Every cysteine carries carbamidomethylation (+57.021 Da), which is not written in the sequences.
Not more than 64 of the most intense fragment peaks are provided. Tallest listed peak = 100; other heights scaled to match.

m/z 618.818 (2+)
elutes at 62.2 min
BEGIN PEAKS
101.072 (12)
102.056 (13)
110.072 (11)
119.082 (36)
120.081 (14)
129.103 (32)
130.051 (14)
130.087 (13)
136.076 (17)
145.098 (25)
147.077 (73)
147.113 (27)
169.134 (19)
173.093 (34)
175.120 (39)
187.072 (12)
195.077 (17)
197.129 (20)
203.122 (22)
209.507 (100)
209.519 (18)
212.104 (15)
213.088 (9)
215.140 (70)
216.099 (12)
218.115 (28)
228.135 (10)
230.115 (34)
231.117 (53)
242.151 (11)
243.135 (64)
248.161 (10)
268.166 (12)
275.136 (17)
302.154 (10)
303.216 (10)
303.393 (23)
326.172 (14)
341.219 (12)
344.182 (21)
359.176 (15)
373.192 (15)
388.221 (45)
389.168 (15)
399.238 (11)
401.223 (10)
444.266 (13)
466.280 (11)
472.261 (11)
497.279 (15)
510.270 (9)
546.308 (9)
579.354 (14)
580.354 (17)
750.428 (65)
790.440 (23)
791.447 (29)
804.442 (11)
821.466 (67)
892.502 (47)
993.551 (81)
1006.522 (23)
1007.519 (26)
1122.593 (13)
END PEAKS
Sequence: TQDAAYQQALK
Chance of being right: 99%
Other possibilities: none in contention
Formula: C53H85N15O19
Matched intensity: 23%
Backbone bonds with an ion: 5 of 10
From protein: SD19268p (Dmel\CG8778, A1Z934)
Residues: 223-233
Organism: Drosophila melanogaster
Precursor neutral mass: 1235.621 Da
Specificity: one end was not made by the enzyme
Residues the ladder does not order: T1-Q2, Y6-L10
Annotation: immonium Q 101.072; y_1-H2O 129.103; y_1-NH3 130.087; immonium Y 136.076; y_1 147.113; b_2-H2O 212.104; b_2-NH3 213.088; b_2 230.115; y_6 750.428; y_7-NH3 804.442; y_7 821.466; y_8 892.502; y_9 1007.519

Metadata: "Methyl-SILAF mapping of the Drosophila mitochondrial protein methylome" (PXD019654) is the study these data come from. Derived from Drosophila melanogaster. Proteins were proteolysed with trypsin. For these spectra the fragmentation method was HCD.